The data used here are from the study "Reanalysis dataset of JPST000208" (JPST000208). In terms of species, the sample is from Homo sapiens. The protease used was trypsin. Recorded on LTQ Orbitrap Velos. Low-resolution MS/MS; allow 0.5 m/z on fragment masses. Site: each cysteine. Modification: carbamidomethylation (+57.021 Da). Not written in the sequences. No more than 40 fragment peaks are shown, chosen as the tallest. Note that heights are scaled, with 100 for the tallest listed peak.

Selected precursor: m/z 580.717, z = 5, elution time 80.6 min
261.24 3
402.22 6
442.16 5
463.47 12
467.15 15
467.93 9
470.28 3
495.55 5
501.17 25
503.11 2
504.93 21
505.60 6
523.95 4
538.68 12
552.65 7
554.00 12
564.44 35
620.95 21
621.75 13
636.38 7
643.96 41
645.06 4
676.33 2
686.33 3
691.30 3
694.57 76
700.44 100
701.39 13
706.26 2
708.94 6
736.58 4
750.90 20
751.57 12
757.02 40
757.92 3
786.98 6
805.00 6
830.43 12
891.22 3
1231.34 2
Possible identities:
- KAFEEAEKNAPAIIFIDELDAIAPKR	90%
Modified residues: none | Elemental formula: C132H211N33O40 | Monoisotopic mass: 2898.5491 Da | Matched intensity: 75% | Bonds covered: 7 of 25 | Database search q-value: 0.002 | Taxon: Homo sapiens | Neutral mass: 2898.549 Da | Order taken from the database: K1-A6, E7-K8, N9-A12, D17-R26
Peak annotations: 564.44 y10^2, 620.95 y11^2, 694.57 y12^2, 750.90 y13^2, 501.17 y13^3, 538.68 y14^3, 676.33 b6, 467.15 b8^2, 643.96 b12^2, 700.44 b13^2, 757.02 b14^2, 504.93 b14^3, 830.43 b15^2, 554.00 b15^3, 691.30 b13-18^2